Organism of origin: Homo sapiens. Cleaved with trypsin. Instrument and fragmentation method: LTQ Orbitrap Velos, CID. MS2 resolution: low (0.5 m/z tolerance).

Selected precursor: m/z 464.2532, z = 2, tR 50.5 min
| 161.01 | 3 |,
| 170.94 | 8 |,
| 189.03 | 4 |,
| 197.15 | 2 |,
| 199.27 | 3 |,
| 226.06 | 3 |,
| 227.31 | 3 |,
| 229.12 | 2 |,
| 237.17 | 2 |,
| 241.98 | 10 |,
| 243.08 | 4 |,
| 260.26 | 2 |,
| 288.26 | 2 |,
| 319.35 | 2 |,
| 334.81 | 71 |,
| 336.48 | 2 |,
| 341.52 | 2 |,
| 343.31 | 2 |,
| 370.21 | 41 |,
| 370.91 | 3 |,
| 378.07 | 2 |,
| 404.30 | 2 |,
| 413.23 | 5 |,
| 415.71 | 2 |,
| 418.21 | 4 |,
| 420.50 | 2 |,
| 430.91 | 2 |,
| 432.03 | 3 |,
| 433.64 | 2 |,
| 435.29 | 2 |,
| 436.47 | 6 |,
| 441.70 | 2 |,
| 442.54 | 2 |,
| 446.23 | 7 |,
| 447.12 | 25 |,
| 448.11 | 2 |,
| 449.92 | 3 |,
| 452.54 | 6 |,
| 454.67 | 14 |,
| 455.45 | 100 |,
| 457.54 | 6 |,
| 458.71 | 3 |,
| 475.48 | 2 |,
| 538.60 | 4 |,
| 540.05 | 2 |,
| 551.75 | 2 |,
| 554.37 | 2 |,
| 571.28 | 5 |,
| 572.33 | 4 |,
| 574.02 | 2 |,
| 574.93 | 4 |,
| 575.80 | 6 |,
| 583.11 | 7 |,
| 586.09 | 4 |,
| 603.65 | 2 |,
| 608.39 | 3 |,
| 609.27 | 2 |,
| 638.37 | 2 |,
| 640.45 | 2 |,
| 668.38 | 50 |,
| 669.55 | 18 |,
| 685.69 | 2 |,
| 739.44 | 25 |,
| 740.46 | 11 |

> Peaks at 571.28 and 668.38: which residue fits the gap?
The two peaks differ by 97.10; this matches proline (P), residue mass 97.05.

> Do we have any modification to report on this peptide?
Nope.

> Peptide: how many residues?
Residues: 8.

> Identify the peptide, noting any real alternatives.
STAPPWLR - 0.99

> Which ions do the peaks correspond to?
mz,ion
288.26,y2
571.28,y4
668.38,y5
334.81,y5(2+)
739.44,y6
370.21,y6(2+)
189.03,b2
170.94,b2-H2O
241.98,b3-H2O
161.01,a2
455.45,parent-H2O(2+)
669.55,y5 M+1
740.46,y6 M+1